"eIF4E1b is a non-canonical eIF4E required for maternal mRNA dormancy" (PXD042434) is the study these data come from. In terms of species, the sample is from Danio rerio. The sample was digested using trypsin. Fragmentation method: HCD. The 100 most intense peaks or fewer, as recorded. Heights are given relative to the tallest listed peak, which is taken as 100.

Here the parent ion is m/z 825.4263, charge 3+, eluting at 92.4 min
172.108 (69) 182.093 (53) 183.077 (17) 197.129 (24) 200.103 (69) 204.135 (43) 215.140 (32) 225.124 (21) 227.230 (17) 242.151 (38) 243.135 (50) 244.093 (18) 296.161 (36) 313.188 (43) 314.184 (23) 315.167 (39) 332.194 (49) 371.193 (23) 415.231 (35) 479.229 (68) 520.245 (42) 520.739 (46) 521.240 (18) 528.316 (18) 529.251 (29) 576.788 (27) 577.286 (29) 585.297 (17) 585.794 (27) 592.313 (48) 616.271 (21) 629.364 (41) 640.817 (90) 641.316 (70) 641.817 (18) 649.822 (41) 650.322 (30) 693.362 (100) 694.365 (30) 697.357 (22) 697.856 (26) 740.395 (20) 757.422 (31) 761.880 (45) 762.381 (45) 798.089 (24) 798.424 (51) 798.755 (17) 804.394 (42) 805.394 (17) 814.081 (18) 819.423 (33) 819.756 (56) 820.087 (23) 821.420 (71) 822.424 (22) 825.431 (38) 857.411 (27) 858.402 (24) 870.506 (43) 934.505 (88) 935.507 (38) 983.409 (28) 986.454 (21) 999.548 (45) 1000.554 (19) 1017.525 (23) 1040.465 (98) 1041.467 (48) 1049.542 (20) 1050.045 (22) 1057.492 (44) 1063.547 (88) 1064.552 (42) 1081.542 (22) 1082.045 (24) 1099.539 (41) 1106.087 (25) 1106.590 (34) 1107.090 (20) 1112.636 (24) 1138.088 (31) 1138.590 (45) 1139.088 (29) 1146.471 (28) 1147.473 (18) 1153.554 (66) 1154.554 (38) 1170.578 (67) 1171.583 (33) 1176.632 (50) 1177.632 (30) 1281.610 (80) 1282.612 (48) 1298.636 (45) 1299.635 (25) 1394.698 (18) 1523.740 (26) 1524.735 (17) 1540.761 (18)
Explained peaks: 204.135 is y2, 332.194 is y3, 479.229 is y4, 592.313 is y5, 693.362 is y6, 821.420 is y7, 934.505 is y8, 1063.547 is y9, 1176.632 is y10, 1081.542 is y18^2+, 1138.088 is y19^2+, 200.103 is b2, 313.188 is b3, 1057.492 is b9, 529.251 is b9^2+, 1170.578 is b10, 585.794 is b10^2+, 1298.636 is b11, 649.822 is b11^2+, 1540.761 is b13, 314.184 is y3-H2O, 315.167 is y3-NH3, 415.231 is y4-CH4SO, 528.316 is y5-CH4SO, 629.364 is y6-CH4SO, 757.422 is y7-CH4SO, 804.394 is y7-NH3, 870.506 is y8-CH4SO, 999.548 is y9-CH4SO, 1112.636 is y10-CH4SO, 1049.542 is y18-CH4SO^2+, 1106.087 is y19-CH4SO^2+, 182.093 is b2-H2O, 183.077 is b2-NH3, 296.161 is b3-NH3, 1040.465 is b9-NH3, 520.245 is b9-H2O^2+, 520.739 is b9-NH3^2+, 1153.554 is b10-NH3, 576.788 is b10-H2O^2+, 1281.610 is b11-NH3, 640.817 is b11-H2O^2+, 1394.698 is b12-NH3, 697.357 is b12-H2O^2+, 697.856 is b12-NH3^2+, 1523.740 is b13-NH3, 761.880 is b13-H2O^2+, 172.108 is a2, 819.423 is prec-H2O^3+, 819.756 is prec-NH3^3+, 197.129 is internal TL-H2O, 215.140 is internal TL, 225.124 is internal LE-H2O, 242.151 is internal LQ, 243.135 is internal LE, 244.093 is internal NE, 371.193 is internal ELQ, 521.240 is b9-NH3^2+ isotope, 577.286 is b10-H2O^2+ isotope, 641.316 is b11-H2O^2+ isotope, 641.817 is b11-H2O^2+ 2nd isotope, 650.322 is b11^2+ isotope, 694.365 is y6 isotope, 762.381 is b13-H2O^2+ isotope, 805.394 is y7-NH3 isotope, 820.087 is prec-NH3^3+ isotope, 822.424 is y7 isotope, 935.507 is y8 isotope, 1000.554 is y9-CH4SO isotope, 1041.467 is b9-NH3 isotope, 1050.045 is y18-CH4SO^2+ isotope, 1064.552 is y9 isotope, 1082.045 is y18^2+ isotope, 1106.590 is y19-CH4SO^2+ isotope, 1107.090 is y19-CH4SO^2+ 2nd isotope, 1138.590 is y19^2+ isotope, 1139.088 is y19^2+ 2nd isotope, 1154.554 is b10-NH3 isotope, 1171.583 is b10 isotope, 1177.632 is y10 isotope, 1282.612 is b11-NH3 isotope, 1299.635 is b11 isotope, 1524.735 is b13-NH3 isotope
Leading candidate: QALESERNELQIELQTLM[Oxidation]QGK (99%)
Formula: C103H176N30O38S | Precursor error: +3.6 ppm | Intensity explained: 88% | Precursor neutral mass: 2473.257 Da